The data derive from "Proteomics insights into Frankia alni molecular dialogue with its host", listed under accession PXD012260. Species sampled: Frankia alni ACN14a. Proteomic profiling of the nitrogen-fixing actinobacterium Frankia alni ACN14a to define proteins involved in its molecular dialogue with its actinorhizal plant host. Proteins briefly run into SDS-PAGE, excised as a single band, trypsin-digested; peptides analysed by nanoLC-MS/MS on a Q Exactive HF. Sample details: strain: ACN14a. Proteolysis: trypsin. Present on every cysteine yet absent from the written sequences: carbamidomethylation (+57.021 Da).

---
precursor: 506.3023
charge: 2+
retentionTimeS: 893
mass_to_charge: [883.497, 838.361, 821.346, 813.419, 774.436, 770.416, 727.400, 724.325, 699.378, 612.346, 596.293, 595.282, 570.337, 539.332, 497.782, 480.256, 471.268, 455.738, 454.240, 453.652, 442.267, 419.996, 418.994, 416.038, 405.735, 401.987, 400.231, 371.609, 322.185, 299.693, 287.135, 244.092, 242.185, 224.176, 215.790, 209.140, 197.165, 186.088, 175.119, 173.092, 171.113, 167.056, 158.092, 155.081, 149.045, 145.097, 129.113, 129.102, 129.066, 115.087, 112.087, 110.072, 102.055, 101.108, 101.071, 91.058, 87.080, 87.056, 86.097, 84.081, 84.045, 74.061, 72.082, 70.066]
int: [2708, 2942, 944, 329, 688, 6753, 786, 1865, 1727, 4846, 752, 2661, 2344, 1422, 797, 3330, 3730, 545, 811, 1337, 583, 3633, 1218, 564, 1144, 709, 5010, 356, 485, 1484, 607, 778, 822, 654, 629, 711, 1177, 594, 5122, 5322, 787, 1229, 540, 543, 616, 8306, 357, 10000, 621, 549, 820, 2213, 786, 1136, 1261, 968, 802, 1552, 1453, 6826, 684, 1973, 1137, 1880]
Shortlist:
  KLAEVPAQR (0.99)
PTMs: none
Chemical formula: C44H78N14O13
Monoisotopic mass: 1010.5873 Da
Precursor mass error: +2.7 ppm
Bond coverage: 6 of 8
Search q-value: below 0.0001
Source protein: Propionyl-CoA carboxylase beta chain 6 (PCCase) (Propanoyl-CoA:carbon dioxide ligase) (pccB, Q0RE10)
Residues: 395-403
Taxon: Frankia alni
Precursor neutral mass: 1010.590 Da
Stretches of unproven order: P6-Q8
Peak labels: 70.066 [imm. P]; 72.082 [imm. V]; 84.045 [imm. E-H2O]; 84.081 [imm. K-NH3]; 86.097 [imm. L/I]; 101.071 [imm. Q]; 101.108 [a1]; 102.055 [imm. E]; 112.087 [imm. R-NH3]; 129.113 [imm. R]; 158.092 [y1-NH3]; 175.119 [y1]; 224.176 [b2-H2O]; 242.185 [b2]; 442.267 [b4]; 454.240 [y4-NH3]; 471.268 [y4]; 570.337 [y5]; 699.378 [y6]; 770.416 [y7]; 883.497 [y8]
Likely also present: TANEDGTFR, charge 2, m/z 505.73; its peaks: 173.092 [b2]; 287.135 [b3]; 322.185 [y2]; 480.256 [y4]; 595.282 [y5]; 724.325 [y6]